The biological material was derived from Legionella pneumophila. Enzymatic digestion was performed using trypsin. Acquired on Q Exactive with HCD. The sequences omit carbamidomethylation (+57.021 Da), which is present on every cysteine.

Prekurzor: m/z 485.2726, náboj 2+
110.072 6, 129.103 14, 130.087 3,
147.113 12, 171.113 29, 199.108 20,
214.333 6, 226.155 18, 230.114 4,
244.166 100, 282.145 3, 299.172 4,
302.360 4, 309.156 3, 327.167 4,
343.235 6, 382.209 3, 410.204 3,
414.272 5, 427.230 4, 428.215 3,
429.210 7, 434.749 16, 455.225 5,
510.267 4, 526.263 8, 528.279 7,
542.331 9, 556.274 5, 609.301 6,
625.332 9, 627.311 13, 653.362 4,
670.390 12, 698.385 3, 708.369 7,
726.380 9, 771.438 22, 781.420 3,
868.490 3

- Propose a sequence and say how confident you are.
    TPTQQAVPK: 99%

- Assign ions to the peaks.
    129.103 y1-H2O
  130.087 y1-NH3
  147.113 y1
  171.113 a2
  199.108 b2
  226.155 y2-H2O
  230.114 int(TQ)
  244.166 y2
  282.145 b3-H2O
  299.172 int(QAV)
  309.156 int(PTQ-H2O)
  327.167 int(PTQ)
  343.235 y3
  410.204 b4-H2O
  414.272 y4
  427.230 int(QQAV)
  428.215 b4
  429.210 int(TQQA)
  434.749 y8^2+
  455.225 int(PTQQ)
  526.263 int(PTQQA)
  528.279 a5
  542.331 y5
  556.274 b5
  609.301 b6-H2O
  625.332 int(PTQQAV)
  627.311 b6
  653.362 y6-NH3
  670.390 y6
  698.385 a7
  708.369 b7-H2O
  726.380 b7
  771.438 y7
  868.490 y8